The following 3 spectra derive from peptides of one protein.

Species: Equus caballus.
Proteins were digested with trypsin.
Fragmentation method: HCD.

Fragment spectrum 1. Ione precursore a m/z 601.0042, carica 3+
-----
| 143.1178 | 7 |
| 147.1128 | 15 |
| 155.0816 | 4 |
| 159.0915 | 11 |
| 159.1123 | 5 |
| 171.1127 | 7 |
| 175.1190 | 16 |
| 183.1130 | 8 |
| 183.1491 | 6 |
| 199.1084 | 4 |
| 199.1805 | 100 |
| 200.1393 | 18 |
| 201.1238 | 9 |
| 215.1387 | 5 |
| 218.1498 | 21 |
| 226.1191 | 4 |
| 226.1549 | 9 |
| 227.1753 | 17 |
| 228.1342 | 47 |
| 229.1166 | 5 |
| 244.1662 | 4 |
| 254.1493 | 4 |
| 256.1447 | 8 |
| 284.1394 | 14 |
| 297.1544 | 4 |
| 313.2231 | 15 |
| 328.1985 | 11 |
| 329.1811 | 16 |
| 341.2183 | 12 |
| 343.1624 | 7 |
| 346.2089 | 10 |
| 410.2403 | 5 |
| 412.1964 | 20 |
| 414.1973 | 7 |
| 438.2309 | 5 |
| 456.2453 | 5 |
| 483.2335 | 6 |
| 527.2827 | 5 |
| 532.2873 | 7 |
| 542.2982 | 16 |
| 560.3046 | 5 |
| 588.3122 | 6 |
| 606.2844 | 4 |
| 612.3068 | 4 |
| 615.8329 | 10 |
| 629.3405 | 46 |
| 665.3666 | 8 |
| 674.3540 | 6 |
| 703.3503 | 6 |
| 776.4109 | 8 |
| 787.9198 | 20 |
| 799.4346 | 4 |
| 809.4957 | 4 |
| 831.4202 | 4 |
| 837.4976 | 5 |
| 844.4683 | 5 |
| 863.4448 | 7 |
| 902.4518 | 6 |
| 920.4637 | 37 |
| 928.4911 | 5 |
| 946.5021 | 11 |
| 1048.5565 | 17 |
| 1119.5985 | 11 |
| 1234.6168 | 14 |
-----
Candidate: IIGGLLDAKGSFPWQAK
Conf.: 99%
Lower-ranked matches: -
Marked peaks:
-----
| 143.1178 | 7 | internal IG-CO
| 147.1128 | 15 | y(1)
| 155.0816 | 4 | ?
| 159.0915 | 11 | immonium W
| 159.1123 | 5 | ?
| 171.1127 | 7 | internal IG
| 175.1190 | 16 | ?
| 183.1130 | 8 | ?
| 183.1491 | 6 | ?
| 199.1084 | 4 | ?
| 199.1805 | 100 | a(2)
| 200.1393 | 18 | y(2)-H2O
| 201.1238 | 9 | y(2)-NH3
| 215.1387 | 5 | ?
| 218.1498 | 21 | y(2)
| 226.1191 | 4 | ?
| 226.1549 | 9 | ?
| 227.1753 | 17 | b(2)
| 228.1342 | 47 | internal IGG
| 229.1166 | 5 | internal LD
| 244.1662 | 4 | ?
| 254.1493 | 4 | ?
| 256.1447 | 8 | internal PW-CO
| 284.1394 | 14 | internal PW
| 297.1544 | 4 | ?
| 313.2231 | 15 | a(4)
| 328.1985 | 11 | y(3)-H2O
| 329.1811 | 16 | y(3)-NH3
| 341.2183 | 12 | b(4)
| 343.1624 | 7 | ?
| 346.2089 | 10 | y(3)
| 410.2403 | 5 | ?
| 412.1964 | 20 | internal PWQ
| 414.1973 | 7 | ?
| 438.2309 | 5 | ?
| 456.2453 | 5 | ?
| 483.2335 | 6 | internal PWQA
| 527.2827 | 5 | ?
| 532.2873 | 7 | y(4)
| 542.2982 | 16 | ?
| 560.3046 | 5 | y(10)++
| 588.3122 | 6 | ?
| 606.2844 | 4 | ?
| 612.3068 | 4 | ?
| 615.8329 | 10 | ?
| 629.3405 | 46 | y(5)
| 665.3666 | 8 | ?
| 674.3540 | 6 | y(12)++
| 703.3503 | 6 | ?
| 776.4109 | 8 | y(6)
| 787.9198 | 20 | y(15)++
| 799.4346 | 4 | ?
| 809.4957 | 4 | ?
| 831.4202 | 4 | ?
| 837.4976 | 5 | ?
| 844.4683 | 5 | y(16)++
| 863.4448 | 7 | y(7)
| 902.4518 | 6 | y(8)-H2O
| 920.4637 | 37 | y(8)
| 928.4911 | 5 | ?
| 946.5021 | 11 | ?
| 1048.5565 | 17 | y(9)
| 1119.5985 | 11 | y(10)
| 1234.6168 | 14 | y(11)
-----

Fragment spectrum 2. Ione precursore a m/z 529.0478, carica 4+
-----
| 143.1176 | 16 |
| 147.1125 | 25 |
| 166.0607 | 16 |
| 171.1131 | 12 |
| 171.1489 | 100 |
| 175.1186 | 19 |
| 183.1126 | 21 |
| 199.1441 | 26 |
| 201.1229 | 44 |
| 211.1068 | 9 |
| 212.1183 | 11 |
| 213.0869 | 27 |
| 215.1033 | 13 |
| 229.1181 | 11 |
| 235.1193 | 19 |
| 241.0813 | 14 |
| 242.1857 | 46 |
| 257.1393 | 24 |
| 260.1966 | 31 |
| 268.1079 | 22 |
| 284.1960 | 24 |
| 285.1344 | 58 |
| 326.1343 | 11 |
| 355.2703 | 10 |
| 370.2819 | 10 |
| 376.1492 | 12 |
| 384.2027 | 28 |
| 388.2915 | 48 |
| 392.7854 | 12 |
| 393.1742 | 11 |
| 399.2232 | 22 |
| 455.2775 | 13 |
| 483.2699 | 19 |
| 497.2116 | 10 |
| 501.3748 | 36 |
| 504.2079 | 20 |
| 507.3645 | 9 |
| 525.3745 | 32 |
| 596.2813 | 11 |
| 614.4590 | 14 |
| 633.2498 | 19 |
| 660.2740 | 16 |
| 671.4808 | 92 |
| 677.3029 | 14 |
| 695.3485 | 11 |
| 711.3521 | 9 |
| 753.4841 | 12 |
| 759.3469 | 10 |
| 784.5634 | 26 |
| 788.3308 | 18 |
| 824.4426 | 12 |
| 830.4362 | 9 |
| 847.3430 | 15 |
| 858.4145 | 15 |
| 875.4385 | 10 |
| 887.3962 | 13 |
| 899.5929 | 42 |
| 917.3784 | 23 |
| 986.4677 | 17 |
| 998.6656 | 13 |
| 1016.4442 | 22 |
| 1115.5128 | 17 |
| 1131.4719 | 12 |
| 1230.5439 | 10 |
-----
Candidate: VVFHPDYQEVDIGLIKLK
Conf.: 99%
Lower-ranked matches: -
Marked peaks:
-----
| 143.1176 | 16 | ?
| 147.1125 | 25 | y(1)
| 166.0607 | 16 | ?
| 171.1131 | 12 | ?
| 171.1489 | 100 | a(2)
| 175.1186 | 19 | ?
| 183.1126 | 21 | ?
| 199.1441 | 26 | b(2)
| 201.1229 | 44 | ?
| 211.1068 | 9 | ?
| 212.1183 | 11 | ?
| 213.0869 | 27 | ?
| 215.1033 | 13 | ?
| 229.1181 | 11 | ?
| 235.1193 | 19 | ?
| 241.0813 | 14 | ?
| 242.1857 | 46 | y(2)-H2O
| 257.1393 | 24 | ?
| 260.1966 | 31 | y(2)
| 268.1079 | 22 | ?
| 284.1960 | 24 | internal IGL
| 285.1344 | 58 | ?
| 326.1343 | 11 | ?
| 355.2703 | 10 | internal LIK
| 370.2819 | 10 | y(3)-H2O
| 376.1492 | 12 | internal PDY
| 384.2027 | 28 | internal VFH
| 388.2915 | 48 | y(3)
| 392.7854 | 12 | y(7)++
| 393.1742 | 11 | ?
| 399.2232 | 22 | internal DIGL
| 455.2775 | 13 | a(4)
| 483.2699 | 19 | b(4)
| 497.2116 | 10 | internal FHPD
| 501.3748 | 36 | y(4)
| 504.2079 | 20 | internal PDYQ
| 507.3645 | 9 | ?
| 525.3745 | 32 | ?
| 596.2813 | 11 | ?
| 614.4590 | 14 | y(5)
| 633.2498 | 19 | internal PDYQE
| 660.2740 | 16 | ?
| 671.4808 | 92 | y(6)
| 677.3029 | 14 | ?
| 695.3485 | 11 | b(6)
| 711.3521 | 9 | ?
| 753.4841 | 12 | ?
| 759.3469 | 10 | ?
| 784.5634 | 26 | y(7)
| 788.3308 | 18 | ?
| 824.4426 | 12 | ?
| 830.4362 | 9 | ?
| 847.3430 | 15 | ?
| 858.4145 | 15 | b(7)
| 875.4385 | 10 | ?
| 887.3962 | 13 | ?
| 899.5929 | 42 | y(8)
| 917.3784 | 23 | ?
| 986.4677 | 17 | b(8)
| 998.6656 | 13 | y(9)
| 1016.4442 | 22 | ?
| 1115.5128 | 17 | b(9)
| 1131.4719 | 12 | ?
| 1230.5439 | 10 | ?
-----

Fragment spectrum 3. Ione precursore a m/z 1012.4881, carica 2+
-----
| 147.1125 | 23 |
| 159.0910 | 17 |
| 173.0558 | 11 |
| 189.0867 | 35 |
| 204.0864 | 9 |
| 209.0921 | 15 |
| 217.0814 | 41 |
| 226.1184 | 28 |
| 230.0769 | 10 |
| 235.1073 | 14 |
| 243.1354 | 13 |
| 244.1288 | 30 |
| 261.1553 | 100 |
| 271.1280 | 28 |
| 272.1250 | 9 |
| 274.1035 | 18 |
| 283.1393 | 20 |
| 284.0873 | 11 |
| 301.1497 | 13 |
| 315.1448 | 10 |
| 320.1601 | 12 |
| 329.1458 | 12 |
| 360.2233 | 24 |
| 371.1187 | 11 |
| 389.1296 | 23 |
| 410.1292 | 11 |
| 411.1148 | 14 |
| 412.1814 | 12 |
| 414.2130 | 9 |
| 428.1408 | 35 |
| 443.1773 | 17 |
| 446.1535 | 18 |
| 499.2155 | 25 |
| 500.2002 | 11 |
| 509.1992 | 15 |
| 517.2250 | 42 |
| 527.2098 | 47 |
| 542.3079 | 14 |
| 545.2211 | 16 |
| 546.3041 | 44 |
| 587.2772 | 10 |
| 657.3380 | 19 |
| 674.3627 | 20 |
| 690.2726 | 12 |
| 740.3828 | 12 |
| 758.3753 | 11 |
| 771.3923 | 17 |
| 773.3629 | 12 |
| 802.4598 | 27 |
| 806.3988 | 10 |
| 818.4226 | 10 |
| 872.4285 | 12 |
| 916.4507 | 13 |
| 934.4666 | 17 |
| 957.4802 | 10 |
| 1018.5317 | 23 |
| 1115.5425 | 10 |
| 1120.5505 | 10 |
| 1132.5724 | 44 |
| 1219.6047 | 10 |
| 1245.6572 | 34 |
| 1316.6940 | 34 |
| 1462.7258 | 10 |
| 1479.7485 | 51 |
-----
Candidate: SEGDGVYALNSEKQWVNK
Conf.: 99%
Lower-ranked matches: -
Marked peaks:
-----
| 147.1125 | 23 | y(1)
| 159.0910 | 17 | immonium W
| 173.0558 | 11 | internal GD
| 189.0867 | 35 | a(2)
| 204.0864 | 9 | ?
| 209.0921 | 15 | ?
| 217.0814 | 41 | b(2)
| 226.1184 | 28 | ?
| 230.0769 | 10 | internal GDG
| 235.1073 | 14 | internal YA
| 243.1354 | 13 | ?
| 244.1288 | 30 | y(2)-NH3
| 261.1553 | 100 | y(2)
| 271.1280 | 28 | ?
| 272.1250 | 9 | internal DGV
| 274.1035 | 18 | b(3)
| 283.1393 | 20 | ?
| 284.0873 | 11 | ?
| 301.1497 | 13 | ?
| 315.1448 | 10 | internal QW
| 320.1601 | 12 | internal GVY
| 329.1458 | 12 | internal GDGV
| 360.2233 | 24 | y(3)
| 371.1187 | 11 | b(4)-H2O
| 389.1296 | 23 | b(4)
| 410.1292 | 11 | ?
| 411.1148 | 14 | ?
| 412.1814 | 12 | ?
| 414.2130 | 9 | internal QWV
| 428.1408 | 35 | b(5)-H2O
| 443.1773 | 17 | ?
| 446.1535 | 18 | b(5)
| 499.2155 | 25 | ?
| 500.2002 | 11 | ?
| 509.1992 | 15 | ?
| 517.2250 | 42 | a(6)
| 527.2098 | 47 | b(6)-H2O
| 542.3079 | 14 | internal KQWV
| 545.2211 | 16 | b(6)
| 546.3041 | 44 | y(4)
| 587.2772 | 10 | ?
| 657.3380 | 19 | y(5)-NH3
| 674.3627 | 20 | y(5)
| 690.2726 | 12 | b(7)-H2O
| 740.3828 | 12 | y(12)++
| 758.3753 | 11 | ?
| 771.3923 | 17 | ?
| 773.3629 | 12 | ?
| 802.4598 | 27 | y(6)
| 806.3988 | 10 | ?
| 818.4226 | 10 | y(14)++
| 872.4285 | 12 | ?
| 916.4507 | 13 | ?
| 934.4666 | 17 | ?
| 957.4802 | 10 | ?
| 1018.5317 | 23 | y(8)
| 1115.5425 | 10 | y(9)-NH3
| 1120.5505 | 10 | ?
| 1132.5724 | 44 | y(9)
| 1219.6047 | 10 | ?
| 1245.6572 | 34 | y(10)
| 1316.6940 | 34 | y(11)
| 1462.7258 | 10 | y(12)-NH3
| 1479.7485 | 51 | y(12)
-----

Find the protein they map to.
Haptoglobin (LOC100067869, F6XWM5).

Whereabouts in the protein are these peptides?
SEGDGVYALNSEKQWVNK (79-96), IIGGLLDAKGSFPWQAK (122-138), VVFHPDYQEVDIGLIKLK (196-213).

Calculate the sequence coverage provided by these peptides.
53 out of 366 residues (14%).